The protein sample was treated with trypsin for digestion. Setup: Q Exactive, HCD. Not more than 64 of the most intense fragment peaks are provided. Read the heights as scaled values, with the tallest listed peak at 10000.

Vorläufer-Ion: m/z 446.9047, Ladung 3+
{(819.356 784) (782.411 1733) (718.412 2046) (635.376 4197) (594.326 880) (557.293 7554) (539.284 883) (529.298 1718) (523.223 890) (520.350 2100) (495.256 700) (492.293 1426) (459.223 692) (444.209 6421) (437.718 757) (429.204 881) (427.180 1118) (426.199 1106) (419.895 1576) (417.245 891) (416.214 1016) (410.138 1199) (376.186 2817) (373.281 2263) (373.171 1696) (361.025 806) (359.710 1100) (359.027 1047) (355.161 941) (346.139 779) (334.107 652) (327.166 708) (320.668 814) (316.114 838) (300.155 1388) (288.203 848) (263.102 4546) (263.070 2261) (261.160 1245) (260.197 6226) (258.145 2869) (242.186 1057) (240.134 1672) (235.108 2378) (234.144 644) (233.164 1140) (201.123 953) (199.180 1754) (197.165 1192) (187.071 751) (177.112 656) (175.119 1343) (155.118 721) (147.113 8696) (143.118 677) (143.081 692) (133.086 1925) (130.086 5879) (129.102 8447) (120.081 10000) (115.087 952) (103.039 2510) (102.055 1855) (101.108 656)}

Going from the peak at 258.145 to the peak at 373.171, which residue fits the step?
Observed 115.026, residue mass 115.027, matched to aspartate (D).

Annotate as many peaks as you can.
y1 +K (147.113), y2 +L (260.197), y3 +L (373.281), y4 +F (520.350), y5 +D (635.376), y6 +M[Oxidation] (782.411), b2 +KE (258.145), b3 +D (373.171), b4 +A (444.209), b5 +L (557.293), b7 +M[Oxidation]D (819.356), y1-H2O (129.102), y1-NH3 (130.086), y2-H2O (242.186), y6-CH4SO (718.412), b2-H2O (240.134), b3-H2O (355.161), b4-H2O (426.199), b4-NH3 (427.180), b5-H2O (539.284), a1 (101.108), a4 (416.214), a5 (529.298), internal DA (187.071), internal FL-CO (233.164), internal DF-CO (235.108), internal FL (261.160), internal M[Oxidation]D (263.070), internal DF (263.102), internal DAL (300.155), internal EDA (316.114), internal DFL (376.186), internal M[Oxidation]DF (410.138), internal LM[Oxidation]DF (523.223), Imm-E (102.055), Imm-F (120.081)

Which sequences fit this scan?
KEDALM[Oxidation]DFLLK - 0.99

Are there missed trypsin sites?
Yes; the enzyme missed 1, after K1.

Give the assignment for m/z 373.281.
m/z 373.281 corresponds to y3, i.e. the last 3 residues (LLK), charge 1+.